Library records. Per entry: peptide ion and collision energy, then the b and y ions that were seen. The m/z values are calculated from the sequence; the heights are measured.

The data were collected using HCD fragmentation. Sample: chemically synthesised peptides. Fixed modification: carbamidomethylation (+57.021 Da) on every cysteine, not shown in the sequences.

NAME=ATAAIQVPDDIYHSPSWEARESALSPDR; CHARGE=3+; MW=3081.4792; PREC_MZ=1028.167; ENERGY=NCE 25
| peak_mz | rel_int | label |
| :-: | :-: | :-: |
| 173.092 | 29 | b2 |
| 175.119 | 212 | y1 |
| 244.129 | 126 | b3 |
| 315.166 | 560 | b4 |
| 387.199 | 19 | y3 |
| 428.250 | 260 | b5 |
| 551.286 | 32 | y10++ |
| 556.309 | 213 | b6 |
| 655.377 | 251 | b7 |
| 658.352 | 16 | y6 |
| 745.384 | 18 | y7 |
| 800.889 | 62 | y14++ |
| 844.405 | 95 | y15++ |
| 867.457 | 24 | b9 |
| 874.427 | 18 | y8 |
| 912.935 | 45 | y16++ |
| 994.466 | 64 | y17++ |
| 1051.009 | 82 | y18++ |
| 1101.565 | 23 | y10 |
| 1108.522 | 85 | y19++ |
| 1166.035 | 16 | y20++ |
| 1214.562 | 999 | y21++ |
| 1264.096 | 211 | y22++ |
| 1328.125 | 120 | y23++ |
| 1384.667 | 43 | y24++ |
| 1455.704 | 28 | y26++ |
$$$$

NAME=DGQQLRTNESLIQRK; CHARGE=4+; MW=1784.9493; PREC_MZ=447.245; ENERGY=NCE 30
| peak_mz | rel_int | label |
| :-: | :-: | :-: |
| 147.113 | 935 | y1 |
| 173.056 | 242 | b2 |
| 216.140 | 51 | y3++ |
| 272.682 | 185 | y4++ |
| 301.114 | 90 | b3 |
| 303.214 | 93 | y2 |
| 329.224 | 118 | y5++ |
| 372.740 | 232 | y6++ |
| 415.574 | 463 | y10+++ |
| 431.272 | 538 | y3 |
| 437.261 | 123 | y7++ |
| 453.269 | 584 | y11+++ |
| 494.283 | 131 | y8++ |
| 495.955 | 999 | y12+++ |
| 538.641 | 226 | y13+++ |
| 544.357 | 615 | y4 |
| 544.807 | 223 | y9++ |
| 557.648 | 412 | y14+++ |
| 622.857 | 84 | y10++ |
| 657.441 | 155 | y5 |
| 679.399 | 147 | y11++ |
| 698.358 | 80 | b6 |
| 742.379 | 89 | b13++ |
| 743.428 | 89 | y12++ |
| 744.473 | 119 | y6 |
$$$$

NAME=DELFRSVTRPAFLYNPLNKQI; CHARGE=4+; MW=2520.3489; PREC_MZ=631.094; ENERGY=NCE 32
| peak_mz | rel_int | label |
| :-: | :-: | :-: |
| 132.102 | 117 | y1 |
| 245.077 | 60 | b2 |
| 260.160 | 51 | y2 |
| 331.169 | 10 | b5++ |
| 356.721 | 397 | y6++ |
| 358.161 | 12 | b3 |
| 388.255 | 71 | y3 |
| 413.743 | 31 | y7++ |
| 495.274 | 6 | y8++ |
| 502.298 | 178 | y4 |
| 552.793 | 27 | b9++ |
| 603.981 | 7 | b15+++ |
| 615.382 | 62 | y5 |
| 625.351 | 9 | y10++ |
| 636.332 | 9 | b16+++ |
| 636.838 | 77 | b11++ |
| 661.330 | 15 | b5 |
| 709.396 | 24 | y12++ |
| 710.373 | 513 | b12++ |
| 712.435 | 317 | y6 |
| 754.739 | 7 | b19+++ |
| 759.767 | 10 | y19+++ |
| 766.915 | 999 | b13++ |
| 797.425 | 43 | b20+++ |
| 826.478 | 31 | y7 |
| 847.431 | 7 | b7 |
| 848.446 | 504 | b14++ |
| 905.468 | 462 | b15++ |
| 1010.536 | 20 | b17++ |
| 1067.558 | 22 | b18++ |
| 1131.605 | 14 | b19++ |
$$$$

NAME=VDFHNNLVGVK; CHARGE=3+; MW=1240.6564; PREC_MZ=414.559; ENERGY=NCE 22
| peak_mz | rel_int | label |
| :-: | :-: | :-: |
| 147.113 | 65 | y1 |
| 201.639 | 11 | y4++ |
| 215.103 | 70 | b2 |
| 246.181 | 9 | y2 |
| 250.119 | 5 | b4++ |
| 258.181 | 2 | y5++ |
| 303.203 | 137 | y3 |
| 307.140 | 6 | b5++ |
| 364.162 | 28 | b6++ |
| 402.271 | 199 | y4 |
| 420.704 | 29 | b7++ |
| 440.754 | 164 | y8++ |
| 470.238 | 3 | b8++ |
| 498.749 | 4 | b9++ |
| 514.288 | 390 | y9++ |
| 515.355 | 23 | y5 |
| 571.801 | 999 | y10++ |
| 613.273 | 7 | b5 |
| 629.398 | 18 | y6 |
| 727.316 | 74 | b6 |
| 743.441 | 59 | y7 |
| 840.400 | 48 | b7 |
| 880.500 | 8 | y8 |
| 996.490 | 18 | b9 |
$$$$